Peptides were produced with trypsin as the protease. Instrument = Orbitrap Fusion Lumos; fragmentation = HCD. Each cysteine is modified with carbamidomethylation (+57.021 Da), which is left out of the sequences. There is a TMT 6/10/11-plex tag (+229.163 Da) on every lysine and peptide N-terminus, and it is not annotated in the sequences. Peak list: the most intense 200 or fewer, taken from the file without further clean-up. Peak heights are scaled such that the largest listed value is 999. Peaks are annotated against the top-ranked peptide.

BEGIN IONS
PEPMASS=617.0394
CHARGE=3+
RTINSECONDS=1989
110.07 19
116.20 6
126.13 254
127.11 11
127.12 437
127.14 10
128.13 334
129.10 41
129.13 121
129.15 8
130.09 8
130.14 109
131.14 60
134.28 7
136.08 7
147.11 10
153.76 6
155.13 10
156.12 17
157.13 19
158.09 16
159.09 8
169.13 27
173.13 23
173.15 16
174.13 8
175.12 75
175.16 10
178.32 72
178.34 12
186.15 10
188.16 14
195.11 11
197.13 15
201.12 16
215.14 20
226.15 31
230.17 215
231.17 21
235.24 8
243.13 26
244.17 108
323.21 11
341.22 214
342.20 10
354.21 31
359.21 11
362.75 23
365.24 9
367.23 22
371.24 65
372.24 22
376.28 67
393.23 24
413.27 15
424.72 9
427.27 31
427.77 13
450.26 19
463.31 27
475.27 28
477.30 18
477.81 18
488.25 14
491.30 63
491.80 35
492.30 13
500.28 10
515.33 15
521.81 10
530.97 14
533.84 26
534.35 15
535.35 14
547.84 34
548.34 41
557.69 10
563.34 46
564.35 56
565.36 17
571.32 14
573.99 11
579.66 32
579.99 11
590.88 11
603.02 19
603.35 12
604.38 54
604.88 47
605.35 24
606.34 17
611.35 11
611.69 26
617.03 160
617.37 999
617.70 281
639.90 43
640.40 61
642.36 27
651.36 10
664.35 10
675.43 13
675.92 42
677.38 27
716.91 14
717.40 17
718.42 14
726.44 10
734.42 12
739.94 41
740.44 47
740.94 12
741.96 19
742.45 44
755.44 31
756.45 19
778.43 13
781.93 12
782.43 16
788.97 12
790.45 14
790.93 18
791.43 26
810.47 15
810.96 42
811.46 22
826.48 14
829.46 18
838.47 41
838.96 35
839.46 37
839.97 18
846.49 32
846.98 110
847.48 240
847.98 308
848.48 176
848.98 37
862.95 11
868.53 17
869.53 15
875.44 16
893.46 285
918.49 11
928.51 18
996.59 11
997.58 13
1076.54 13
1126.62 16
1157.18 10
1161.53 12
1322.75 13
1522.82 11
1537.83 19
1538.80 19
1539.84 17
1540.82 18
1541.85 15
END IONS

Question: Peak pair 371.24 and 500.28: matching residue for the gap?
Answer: Between the peaks lies a gap of 129.04, matching glutamate (E), for which the residue mass is 129.04.

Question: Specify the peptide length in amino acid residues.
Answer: It has 12 residues.

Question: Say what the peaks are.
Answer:
* 175.12 = y1
* 371.24 = y3
* 500.28 = y4
* 571.32 = y5
* 642.36 = y6
* 755.44 = y7
* 868.53 = y8
* 996.59 = y9
* 741.96 = y11^2
* 367.23 = b1
* 362.75 = b2^2
* 427.27 = b3^2
* 491.30 = b4^2
* 547.84 = b5^2
* 604.38 = b6^2
* 639.90 = b7^2
* 675.43 = b8^2
* 739.94 = b9^2
* 158.09 = y1-NH3
* 354.21 = y3-NH3
* 110.07 = imm. H
* 230.17 = tag ion
* 126.13 = reporter ion
* 127.12 = reporter ion
* 128.13 = reporter ion
* 129.13 = reporter ion
* 130.14 = reporter ion
* 131.14 = reporter ion
* 231.17 = tag ion isotope
* 372.24 = y3 isotope
* 427.77 = b3^2 isotope
* 491.80 = b4^2 isotope
* 492.30 = b4^2 2nd isotope
* 548.34 = b5^2 isotope
* 604.88 = b6^2 isotope
* 640.40 = b7^2 isotope
* 740.44 = b9^2 isotope
* 740.94 = b9^2 2nd isotope
* 869.53 = y8 isotope

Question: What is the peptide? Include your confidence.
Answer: HKEQLLAAEPVR - high, 99%

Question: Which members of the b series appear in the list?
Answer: b1, b2, b3, b4, b5, b6, b7, b8 and b9.